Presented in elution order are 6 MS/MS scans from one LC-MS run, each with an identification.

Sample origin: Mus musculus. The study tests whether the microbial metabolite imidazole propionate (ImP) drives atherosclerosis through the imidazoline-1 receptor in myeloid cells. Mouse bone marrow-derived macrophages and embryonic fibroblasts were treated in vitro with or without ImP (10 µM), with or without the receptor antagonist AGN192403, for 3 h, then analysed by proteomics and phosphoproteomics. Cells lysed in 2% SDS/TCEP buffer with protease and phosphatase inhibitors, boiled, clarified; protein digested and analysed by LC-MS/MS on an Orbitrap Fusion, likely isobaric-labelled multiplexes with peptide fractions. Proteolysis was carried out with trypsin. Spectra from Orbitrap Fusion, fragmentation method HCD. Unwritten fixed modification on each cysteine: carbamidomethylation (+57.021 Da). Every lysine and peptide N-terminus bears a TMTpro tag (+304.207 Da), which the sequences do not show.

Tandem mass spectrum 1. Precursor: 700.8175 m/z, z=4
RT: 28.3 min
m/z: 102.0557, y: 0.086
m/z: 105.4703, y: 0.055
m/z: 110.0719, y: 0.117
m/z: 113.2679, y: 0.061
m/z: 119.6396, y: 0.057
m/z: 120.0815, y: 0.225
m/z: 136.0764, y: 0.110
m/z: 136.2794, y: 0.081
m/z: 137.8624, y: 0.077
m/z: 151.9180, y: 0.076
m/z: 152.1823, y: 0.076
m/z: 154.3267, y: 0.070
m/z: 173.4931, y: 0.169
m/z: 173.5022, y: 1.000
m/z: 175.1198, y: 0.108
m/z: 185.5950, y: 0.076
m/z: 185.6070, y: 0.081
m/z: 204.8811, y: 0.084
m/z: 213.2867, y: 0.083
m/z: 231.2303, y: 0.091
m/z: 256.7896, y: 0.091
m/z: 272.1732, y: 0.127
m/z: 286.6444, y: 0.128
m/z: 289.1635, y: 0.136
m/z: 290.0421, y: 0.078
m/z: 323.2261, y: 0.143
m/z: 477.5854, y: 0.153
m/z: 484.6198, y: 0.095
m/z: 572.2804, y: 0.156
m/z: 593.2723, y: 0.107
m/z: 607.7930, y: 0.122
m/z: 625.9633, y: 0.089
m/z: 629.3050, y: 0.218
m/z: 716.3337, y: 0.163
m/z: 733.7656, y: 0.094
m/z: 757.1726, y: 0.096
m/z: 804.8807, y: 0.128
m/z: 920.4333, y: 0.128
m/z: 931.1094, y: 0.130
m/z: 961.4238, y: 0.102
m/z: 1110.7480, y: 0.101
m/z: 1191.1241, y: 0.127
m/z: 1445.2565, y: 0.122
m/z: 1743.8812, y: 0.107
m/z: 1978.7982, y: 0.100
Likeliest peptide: QDHPSSM(+15.99)GVYGQESGGFSGPGENR [probable]
Calculated mass: 2799.2479 Da
Mass error: -2.5 ppm
Bond coverage: 6 of 23
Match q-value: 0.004
Assignments: {"102.0557": "immonium E", "110.0719": "immonium H", "120.0815": "immonium F", "136.0764": "immonium Y", "175.1198": "y1", "286.6444": "y5^2", "289.1635": "y2", "572.2804": "y5", "629.3050": "y6", "716.3337": "y7", "920.4333": "y9"}

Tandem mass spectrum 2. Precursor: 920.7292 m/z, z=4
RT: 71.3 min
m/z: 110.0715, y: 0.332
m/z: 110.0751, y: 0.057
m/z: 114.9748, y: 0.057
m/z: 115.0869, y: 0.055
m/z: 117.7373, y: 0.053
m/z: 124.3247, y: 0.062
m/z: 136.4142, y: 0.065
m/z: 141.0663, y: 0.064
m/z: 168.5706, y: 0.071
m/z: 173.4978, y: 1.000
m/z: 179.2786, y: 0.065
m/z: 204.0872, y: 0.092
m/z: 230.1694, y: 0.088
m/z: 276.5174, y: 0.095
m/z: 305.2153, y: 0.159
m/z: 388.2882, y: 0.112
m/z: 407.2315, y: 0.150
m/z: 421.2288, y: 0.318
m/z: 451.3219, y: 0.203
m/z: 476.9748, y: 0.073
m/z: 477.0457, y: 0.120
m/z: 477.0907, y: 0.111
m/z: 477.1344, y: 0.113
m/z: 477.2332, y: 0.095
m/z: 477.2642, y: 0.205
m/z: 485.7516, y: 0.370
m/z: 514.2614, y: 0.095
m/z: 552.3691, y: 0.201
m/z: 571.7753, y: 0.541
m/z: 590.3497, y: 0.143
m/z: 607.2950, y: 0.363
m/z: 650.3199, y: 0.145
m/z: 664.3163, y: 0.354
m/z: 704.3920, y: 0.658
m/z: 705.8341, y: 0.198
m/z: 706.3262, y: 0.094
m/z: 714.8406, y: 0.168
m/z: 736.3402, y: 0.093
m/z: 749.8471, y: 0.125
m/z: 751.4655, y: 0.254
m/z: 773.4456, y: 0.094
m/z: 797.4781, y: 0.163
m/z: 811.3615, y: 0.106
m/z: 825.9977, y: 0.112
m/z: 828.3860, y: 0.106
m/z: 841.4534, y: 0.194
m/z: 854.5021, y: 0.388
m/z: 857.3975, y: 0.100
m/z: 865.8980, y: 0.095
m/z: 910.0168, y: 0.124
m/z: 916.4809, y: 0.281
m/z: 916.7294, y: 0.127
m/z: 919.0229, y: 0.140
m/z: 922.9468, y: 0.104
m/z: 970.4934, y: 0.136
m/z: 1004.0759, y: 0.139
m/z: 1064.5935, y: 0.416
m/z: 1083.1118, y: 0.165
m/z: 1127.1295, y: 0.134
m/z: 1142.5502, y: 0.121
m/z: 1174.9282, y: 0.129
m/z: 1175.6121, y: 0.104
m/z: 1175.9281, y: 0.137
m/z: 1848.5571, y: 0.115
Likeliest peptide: GDLNHEGDANTSGTGLEGGPKPTDAQTK [secure]
Calculated mass: 3678.8907 Da
Mass error: -0.8 ppm
Bond coverage: 21 of 27
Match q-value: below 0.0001
Assignments: {"110.0715": "immonium H", "305.2153": "tag ion", "421.2288": "b5^2", "451.3219": "y1", "477.2332": "b6-NH3^2", "477.2642": "b2", "485.7516": "b6^2", "514.2614": "b7^2", "552.3691": "y2", "571.7753": "b8^2", "590.3497": "b3", "607.2950": "b9^2", "664.3163": "b10^2", "704.3920": "b4", "705.8341": "b11-H2O^2", "706.3262": "b11-NH3^2", "714.8406": "b11^2", "749.8471": "b12-NH3^2", "751.4655": "y4", "797.4781": "y9^2", "825.9977": "y10^2", "828.3860": "b14-H2O^2", "841.4534": "b5", "854.5021": "y11^2", "865.8980": "b15^2", "910.0168": "y12-H2O^2", "916.4809": "prec-NH3^4", "916.7294": "prec-NH3^4 isotope", "919.0229": "y12^2", "970.4934": "b6", "1004.0759": "y14^2", "1064.5935": "y7", "1083.1118": "y16^2", "1142.5502": "b8"}

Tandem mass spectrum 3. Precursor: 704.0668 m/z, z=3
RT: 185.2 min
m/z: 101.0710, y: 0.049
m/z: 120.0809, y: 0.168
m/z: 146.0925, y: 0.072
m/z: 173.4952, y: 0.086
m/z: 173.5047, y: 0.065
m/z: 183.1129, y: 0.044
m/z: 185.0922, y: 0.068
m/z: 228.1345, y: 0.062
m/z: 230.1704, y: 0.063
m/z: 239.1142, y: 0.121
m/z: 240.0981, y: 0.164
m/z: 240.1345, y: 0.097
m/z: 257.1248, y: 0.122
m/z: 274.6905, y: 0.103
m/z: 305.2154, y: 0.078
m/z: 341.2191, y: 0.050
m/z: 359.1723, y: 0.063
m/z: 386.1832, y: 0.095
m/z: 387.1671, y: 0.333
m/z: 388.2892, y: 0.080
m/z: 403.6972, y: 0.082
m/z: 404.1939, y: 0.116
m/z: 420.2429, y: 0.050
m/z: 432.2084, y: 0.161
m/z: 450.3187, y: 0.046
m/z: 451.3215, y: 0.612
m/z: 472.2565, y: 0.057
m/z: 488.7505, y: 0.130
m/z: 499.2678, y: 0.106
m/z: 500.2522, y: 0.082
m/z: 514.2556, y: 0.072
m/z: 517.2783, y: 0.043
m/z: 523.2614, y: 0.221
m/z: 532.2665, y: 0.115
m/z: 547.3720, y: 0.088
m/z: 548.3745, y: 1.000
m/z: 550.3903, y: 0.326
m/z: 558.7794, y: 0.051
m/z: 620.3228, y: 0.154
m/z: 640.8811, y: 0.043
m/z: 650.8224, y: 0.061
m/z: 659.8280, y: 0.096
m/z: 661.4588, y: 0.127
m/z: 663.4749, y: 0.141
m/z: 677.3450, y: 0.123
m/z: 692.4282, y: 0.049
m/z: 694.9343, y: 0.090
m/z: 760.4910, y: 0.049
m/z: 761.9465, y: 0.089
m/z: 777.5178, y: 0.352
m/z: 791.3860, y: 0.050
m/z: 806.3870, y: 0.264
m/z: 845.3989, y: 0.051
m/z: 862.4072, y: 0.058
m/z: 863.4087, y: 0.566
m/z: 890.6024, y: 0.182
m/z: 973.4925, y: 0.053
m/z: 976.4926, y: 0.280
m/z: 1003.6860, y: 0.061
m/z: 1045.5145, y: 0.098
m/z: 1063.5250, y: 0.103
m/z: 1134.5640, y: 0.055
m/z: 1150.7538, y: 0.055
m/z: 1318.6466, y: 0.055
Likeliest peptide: DAEGEGLSATTLLPK [secure]
Calculated mass: 2109.1814 Da
Mass error: -1.4 ppm
Bond coverage: 11 of 14
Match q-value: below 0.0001
Assignments: {"274.6905": "y2^2", "305.2154": "tag ion", "420.2429": "b1", "451.3215": "y1", "548.3745": "y2", "620.3228": "b3", "661.4588": "y3", "677.3450": "b4", "806.3870": "b5", "845.3989": "b6-H2O", "863.4087": "b6", "976.4926": "b7", "1045.5145": "b8-H2O", "1063.5250": "b8", "1134.5640": "b9", "1318.6466": "b11-H2O"}

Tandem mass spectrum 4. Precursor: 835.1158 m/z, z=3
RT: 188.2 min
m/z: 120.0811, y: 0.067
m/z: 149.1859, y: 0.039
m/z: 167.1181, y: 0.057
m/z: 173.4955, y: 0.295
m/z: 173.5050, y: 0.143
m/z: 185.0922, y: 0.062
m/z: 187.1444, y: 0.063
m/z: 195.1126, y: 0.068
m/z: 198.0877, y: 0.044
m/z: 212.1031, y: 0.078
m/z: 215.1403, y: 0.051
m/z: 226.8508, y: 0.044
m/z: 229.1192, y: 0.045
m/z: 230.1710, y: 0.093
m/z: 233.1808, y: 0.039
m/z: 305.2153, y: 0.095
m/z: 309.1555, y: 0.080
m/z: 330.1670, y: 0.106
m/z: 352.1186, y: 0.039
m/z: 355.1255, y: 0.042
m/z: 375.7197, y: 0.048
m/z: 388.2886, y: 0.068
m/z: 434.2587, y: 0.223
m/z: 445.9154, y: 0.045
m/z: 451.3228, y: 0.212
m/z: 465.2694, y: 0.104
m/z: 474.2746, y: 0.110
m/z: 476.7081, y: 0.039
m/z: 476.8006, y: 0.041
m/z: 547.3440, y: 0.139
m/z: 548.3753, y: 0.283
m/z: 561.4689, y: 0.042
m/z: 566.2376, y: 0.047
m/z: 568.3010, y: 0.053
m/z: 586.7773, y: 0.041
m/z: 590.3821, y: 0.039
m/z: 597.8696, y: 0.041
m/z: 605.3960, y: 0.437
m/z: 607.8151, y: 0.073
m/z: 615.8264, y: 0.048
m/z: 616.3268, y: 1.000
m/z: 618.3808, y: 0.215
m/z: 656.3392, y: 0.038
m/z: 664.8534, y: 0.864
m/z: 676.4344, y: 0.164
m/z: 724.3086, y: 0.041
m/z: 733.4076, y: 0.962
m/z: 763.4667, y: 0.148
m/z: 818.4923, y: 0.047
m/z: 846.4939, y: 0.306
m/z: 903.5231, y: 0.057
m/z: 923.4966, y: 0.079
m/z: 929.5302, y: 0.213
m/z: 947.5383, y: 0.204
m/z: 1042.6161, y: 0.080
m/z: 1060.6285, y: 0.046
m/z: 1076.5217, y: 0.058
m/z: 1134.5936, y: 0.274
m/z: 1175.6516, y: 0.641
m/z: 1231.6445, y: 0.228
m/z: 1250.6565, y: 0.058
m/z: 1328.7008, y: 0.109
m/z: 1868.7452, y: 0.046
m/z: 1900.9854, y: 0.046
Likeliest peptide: ELADITLDPPPNCSAGPK [secure]
Calculated mass: 2502.3285 Da
Mass error: -1.2 ppm
Bond coverage: 16 of 17
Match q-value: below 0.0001
Assignments: {"167.1181": "PP-CO internal", "187.1444": "IT-CO internal", "195.1126": "PP internal", "212.1031": "PN internal", "215.1403": "IT internal", "229.1192": "DI internal", "305.2153": "tag ion", "309.1555": "PPN internal", "330.1670": "DIT internal", "434.2587": "b1", "451.3228": "y1", "547.3440": "b2", "548.3753": "y2", "566.2376": "PPPNC internal", "590.3821": "a3", "605.3960": "y3", "607.8151": "y9-NH3^2", "616.3268": "y9^2", "618.3808": "b3", "656.3392": "y10-NH3^2", "664.8534": "y10^2", "676.4344": "y4", "733.4076": "b4", "763.4667": "y5", "818.4923": "a5", "846.4939": "b5", "923.4966": "y6", "929.5302": "b6-H2O", "947.5383": "b6", "1042.6161": "b7-H2O", "1060.6285": "b7", "1134.5936": "y8", "1175.6516": "b8", "1231.6445": "y9", "1328.7008": "y10"}

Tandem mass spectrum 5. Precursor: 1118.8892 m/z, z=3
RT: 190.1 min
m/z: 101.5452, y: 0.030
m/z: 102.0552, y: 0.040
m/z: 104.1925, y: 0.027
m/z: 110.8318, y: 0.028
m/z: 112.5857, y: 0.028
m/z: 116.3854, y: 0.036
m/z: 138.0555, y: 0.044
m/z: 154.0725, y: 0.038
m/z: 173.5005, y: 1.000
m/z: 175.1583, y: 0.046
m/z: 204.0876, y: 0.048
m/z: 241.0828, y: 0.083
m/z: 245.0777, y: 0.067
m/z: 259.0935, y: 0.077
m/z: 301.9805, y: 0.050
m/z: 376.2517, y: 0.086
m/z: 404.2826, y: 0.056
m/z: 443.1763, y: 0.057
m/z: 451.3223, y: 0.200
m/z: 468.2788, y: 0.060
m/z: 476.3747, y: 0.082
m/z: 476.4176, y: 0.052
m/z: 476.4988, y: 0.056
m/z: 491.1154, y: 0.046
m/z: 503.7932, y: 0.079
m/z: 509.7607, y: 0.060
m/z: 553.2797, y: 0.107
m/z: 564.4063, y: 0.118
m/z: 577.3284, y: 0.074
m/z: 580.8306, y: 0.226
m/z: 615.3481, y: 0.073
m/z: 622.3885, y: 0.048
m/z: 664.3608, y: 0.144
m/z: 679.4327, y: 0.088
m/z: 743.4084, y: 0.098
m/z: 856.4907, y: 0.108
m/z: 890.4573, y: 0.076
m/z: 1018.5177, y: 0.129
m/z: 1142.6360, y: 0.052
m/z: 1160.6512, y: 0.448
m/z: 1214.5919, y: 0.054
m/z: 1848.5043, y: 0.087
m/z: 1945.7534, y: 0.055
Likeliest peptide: ASNSPEQSSCLEGLDSEVPGPTEDLK [probable]
Calculated mass: 3353.6430 Da
Mass error: +0.8 ppm
Bond coverage: 10 of 25
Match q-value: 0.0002
Assignments: {"102.0552": "immonium E", "245.0777": "ED internal", "376.2517": "b1", "443.1763": "PTED internal", "451.3223": "y1", "503.7932": "y6^2", "564.4063": "y2", "577.3284": "b3", "580.8306": "y8^2", "664.3608": "b4", "679.4327": "y3", "743.4084": "b5-H2O", "890.4573": "b6", "1018.5177": "b7", "1142.6360": "y8-H2O", "1160.6512": "y8"}

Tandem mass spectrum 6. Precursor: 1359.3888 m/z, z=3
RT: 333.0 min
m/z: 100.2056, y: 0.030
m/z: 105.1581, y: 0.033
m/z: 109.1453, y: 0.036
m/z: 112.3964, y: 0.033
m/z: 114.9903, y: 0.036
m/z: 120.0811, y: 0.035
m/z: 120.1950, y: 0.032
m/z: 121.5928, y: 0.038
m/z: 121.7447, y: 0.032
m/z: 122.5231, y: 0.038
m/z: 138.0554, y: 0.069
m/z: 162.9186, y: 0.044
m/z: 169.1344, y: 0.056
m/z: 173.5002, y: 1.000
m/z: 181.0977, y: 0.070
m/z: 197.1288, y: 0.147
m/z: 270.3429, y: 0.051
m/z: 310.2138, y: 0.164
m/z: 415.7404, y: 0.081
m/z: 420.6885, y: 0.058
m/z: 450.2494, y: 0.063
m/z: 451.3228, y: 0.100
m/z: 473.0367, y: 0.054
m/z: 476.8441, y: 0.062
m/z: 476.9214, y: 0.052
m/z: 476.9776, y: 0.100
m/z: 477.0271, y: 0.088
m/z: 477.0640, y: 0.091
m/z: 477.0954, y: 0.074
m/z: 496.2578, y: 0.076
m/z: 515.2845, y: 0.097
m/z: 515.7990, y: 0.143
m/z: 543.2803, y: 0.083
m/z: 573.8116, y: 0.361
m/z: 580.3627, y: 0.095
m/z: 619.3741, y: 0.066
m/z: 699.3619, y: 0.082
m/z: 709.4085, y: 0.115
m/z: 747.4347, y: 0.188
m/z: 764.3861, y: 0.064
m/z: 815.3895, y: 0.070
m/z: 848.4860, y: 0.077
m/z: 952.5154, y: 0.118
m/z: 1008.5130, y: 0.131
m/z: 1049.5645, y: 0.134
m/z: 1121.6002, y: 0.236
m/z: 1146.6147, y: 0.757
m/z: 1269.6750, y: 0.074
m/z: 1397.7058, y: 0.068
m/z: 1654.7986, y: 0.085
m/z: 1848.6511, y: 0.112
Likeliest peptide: GGSLQTCIFEEQPTLPVLLPTSSGLPPGWEEK [probable]
Calculated mass: 4075.1473 Da
Mass error: -0.7 ppm
Bond coverage: 13 of 31
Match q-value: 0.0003
Assignments: {"120.0811": "immonium F", "169.1344": "PV-CO internal", "197.1288": "PV internal", "310.2138": "LPV internal", "451.3228": "y1", "543.2803": "PTSSGL internal", "573.8116": "y7^2", "580.3627": "y2", "619.3741": "b4", "709.4085": "y3", "747.4347": "b5", "848.4860": "b6", "952.5154": "y5", "1008.5130": "b7", "1049.5645": "y6", "1121.6002": "b8", "1146.6147": "y7", "1397.7058": "b10", "1654.7986": "b12"}